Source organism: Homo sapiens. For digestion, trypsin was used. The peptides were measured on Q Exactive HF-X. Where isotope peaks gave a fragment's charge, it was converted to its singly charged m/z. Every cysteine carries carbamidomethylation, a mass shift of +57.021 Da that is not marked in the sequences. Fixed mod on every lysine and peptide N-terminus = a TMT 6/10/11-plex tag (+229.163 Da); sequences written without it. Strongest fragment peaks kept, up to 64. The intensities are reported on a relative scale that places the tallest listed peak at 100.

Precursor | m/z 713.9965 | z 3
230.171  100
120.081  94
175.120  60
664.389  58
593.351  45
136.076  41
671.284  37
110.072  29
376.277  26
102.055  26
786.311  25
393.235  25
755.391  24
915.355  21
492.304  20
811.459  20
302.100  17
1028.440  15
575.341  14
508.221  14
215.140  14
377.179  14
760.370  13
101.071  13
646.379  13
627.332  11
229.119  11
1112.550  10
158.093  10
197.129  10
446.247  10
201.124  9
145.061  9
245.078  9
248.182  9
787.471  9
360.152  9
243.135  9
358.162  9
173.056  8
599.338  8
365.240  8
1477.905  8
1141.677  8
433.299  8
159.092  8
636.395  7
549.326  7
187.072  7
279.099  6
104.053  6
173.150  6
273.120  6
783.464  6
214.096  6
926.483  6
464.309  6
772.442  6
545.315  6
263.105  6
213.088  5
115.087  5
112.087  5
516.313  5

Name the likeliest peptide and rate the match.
{"YVTAFN[Deamidated]GELEDYMSDR": "confident"}

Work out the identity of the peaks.
175.120 [y(1)], 377.179 [y(3)], 508.221 [y(4)], 671.284 [y(5)], 786.311 [y(6)], 915.355 [y(7)], 1028.440 [y(8)], 393.235 [b(1)], 492.304 [b(2)], 593.351 [b(3)], 664.389 [b(4)], 811.459 [b(5)], 926.483 [b(6)], 1112.550 [b(8)], 158.093 [y(1)-NH3], 273.120 [y(2)-NH3], 360.152 [y(3)-NH3], 575.341 [b(3)-H2O], 646.379 [b(4)-H2O], 365.240 [a(1)], 464.309 [a(2)], 636.395 [a(4)], 783.464 [a(5)], 145.061 [internal-N[Deamidated]G-CO], 173.056 [internal-N[Deamidated]G], 187.072 [internal-GE], 201.124 [internal-VT], 215.140 [internal-EL-CO], 243.135 [internal-EL], 245.078 [internal-ED], 263.105 [internal-FN[Deamidated]], 279.099 [internal-DY], 302.100 [internal-N[Deamidated]GE], 358.162 [internal-LED], 102.055 [E immonium], 104.053 [M immonium], 112.087 [R-NH3 immonium], 120.081 [F immonium], 136.076 [Y immonium], 230.171 [whole tag]

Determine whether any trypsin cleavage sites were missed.
No missed cleavages.

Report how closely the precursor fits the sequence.
Referenced to the computed m/z of 713.9963, the error is +0.3 ppm.